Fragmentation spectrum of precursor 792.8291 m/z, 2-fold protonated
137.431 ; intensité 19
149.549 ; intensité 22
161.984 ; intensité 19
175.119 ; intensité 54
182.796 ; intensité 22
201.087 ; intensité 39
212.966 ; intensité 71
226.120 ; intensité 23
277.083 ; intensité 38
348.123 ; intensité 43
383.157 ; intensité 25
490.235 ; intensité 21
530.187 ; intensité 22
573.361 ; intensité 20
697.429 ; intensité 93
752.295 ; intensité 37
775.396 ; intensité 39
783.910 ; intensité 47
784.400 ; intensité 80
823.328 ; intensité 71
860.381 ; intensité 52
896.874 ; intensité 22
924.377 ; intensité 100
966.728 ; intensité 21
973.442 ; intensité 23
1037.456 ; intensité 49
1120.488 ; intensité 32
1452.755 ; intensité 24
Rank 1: EAAEM(ox)LTADM(ox)DAER (0.99)
Chemical formula: C61H101N17O28S2; Monoisotopic mass: 1583.6443 Da; Error: -0.4 ppm; Cleavages seen: 7 of 13; Source protein: Complement factor I (CFI, A0A3Q1MIF4); Protein's organism: Bos taurus; Measured neutral mass: 1583.644 Da; Order taken from the database: E1-A2, A3-M5, D9-M10, D11-E13
Annotation: 175.119 -> y1 +R; 490.235 -> y4 +DAE; 752.295 -> y6 +DM(ox); 823.328 -> y7 +A; 924.377 -> y8 +T; 1037.456 -> y9 +L; 201.087 -> b2 +EA; 860.381 -> y8-64; 383.157 -> b4-18; 530.187 -> b5-18; 348.123 -> int. AEM(ox)

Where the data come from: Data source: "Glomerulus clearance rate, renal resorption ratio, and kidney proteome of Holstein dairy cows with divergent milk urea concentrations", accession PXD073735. The sample was prepared from Bos taurus. The sample: strain: German Holstein; material: kidney cortex and medulla; medium: total mixed ration, 15% crude protein. The peptides result from digestion with trypsin. Instrument used: Q Exactive HF.